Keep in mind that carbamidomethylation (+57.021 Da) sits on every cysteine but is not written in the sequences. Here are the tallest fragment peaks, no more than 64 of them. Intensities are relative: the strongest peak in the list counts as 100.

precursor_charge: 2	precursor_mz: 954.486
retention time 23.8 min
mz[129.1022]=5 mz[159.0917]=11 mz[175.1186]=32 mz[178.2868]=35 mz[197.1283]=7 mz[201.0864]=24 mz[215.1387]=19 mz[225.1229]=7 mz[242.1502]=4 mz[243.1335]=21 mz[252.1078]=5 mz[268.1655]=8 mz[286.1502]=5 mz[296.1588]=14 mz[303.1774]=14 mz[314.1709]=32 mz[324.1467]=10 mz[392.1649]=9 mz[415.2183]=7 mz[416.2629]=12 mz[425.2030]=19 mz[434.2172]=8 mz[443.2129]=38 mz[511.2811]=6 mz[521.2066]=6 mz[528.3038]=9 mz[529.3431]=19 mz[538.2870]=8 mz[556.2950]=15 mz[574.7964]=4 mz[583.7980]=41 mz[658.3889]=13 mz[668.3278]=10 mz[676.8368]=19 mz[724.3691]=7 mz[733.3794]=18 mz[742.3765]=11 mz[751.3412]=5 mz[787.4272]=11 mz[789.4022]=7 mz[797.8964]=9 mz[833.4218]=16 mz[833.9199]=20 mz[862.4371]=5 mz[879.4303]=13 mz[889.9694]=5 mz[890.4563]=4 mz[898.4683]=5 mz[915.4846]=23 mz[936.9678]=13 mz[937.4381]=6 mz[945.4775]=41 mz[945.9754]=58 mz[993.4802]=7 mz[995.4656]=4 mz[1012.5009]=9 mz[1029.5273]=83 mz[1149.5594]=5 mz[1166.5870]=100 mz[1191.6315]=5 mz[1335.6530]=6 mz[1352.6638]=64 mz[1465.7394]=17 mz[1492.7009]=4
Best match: ELAELWHNQEELLQR
Assignment confidence: confident, 99%
Formula: C84H130N24O27; Theoretical neutral mass: 1906.9537 Da; Share of listed intensity explained: 88%; Protein: Enhancer of mRNA-decapping protein 4 (Edc4, Q3UJB9); Location: 965-979; Organism: Mus musculus; Measured neutral mass: 1906.957 Da
Interpreted peaks: 159.0917 -> imm W, 175.1186 -> y1+, 201.0864 -> internal AE, 215.1387 -> a2+, 225.1229 -> b2-H2O+, 242.1502 -> internal LQ, 243.1335 -> b2+, 252.1078 -> internal HN, 286.1502 -> y2-NH3+, 296.1588 -> b3-H2O+, 303.1774 -> y2+, 314.1709 -> b3+, 324.1467 -> internal WH, 415.2183 -> a4+, 416.2629 -> y3+, 425.2030 -> b4-H2O+, 443.2129 -> b4+, 528.3038 -> a5+, 529.3431 -> y4+, 538.2870 -> b5-H2O+, 556.2950 -> b5+, 574.7964 -> y9-H2O++, 583.7980 -> y9++, 658.3889 -> y5+, 668.3278 -> y10-NH3++, 676.8368 -> y10++, 724.3691 -> b6-H2O+, 733.3794 -> y11++, 742.3765 -> b6+, 787.4272 -> y6+, 797.8964 -> y12++, 833.4218 -> y13++, 833.9199 -> y13++ isotope, 879.4303 -> b7+, 889.9694 -> y14++, 898.4683 -> y7-NH3+, 915.4846 -> y7+, 945.4775 -> precursor-H2O++, 945.9754 -> precursor-NH3++, 993.4802 -> b8+, 1012.5009 -> y8-NH3+, 1029.5273 -> y8+, 1149.5594 -> y9-NH3+, 1166.5870 -> y9+, 1335.6530 -> y10-NH3+, 1352.6638 -> y10+, 1465.7394 -> y11+, 1492.7009 -> b12+

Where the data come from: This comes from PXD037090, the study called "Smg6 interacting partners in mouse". The sample derives from Mus musculus. Conditions of this sample: material: chromatoid body from testis; genotype: Smg6 germ-cell conditional knockout (Ngn3-Cre); extract: DDX4 immunoprecipitation (chromatoid body isolation). Protein digestion was performed with trypsin. The fragmentation method was HCD, and the measurements were made on LTQ Orbitrap Elite.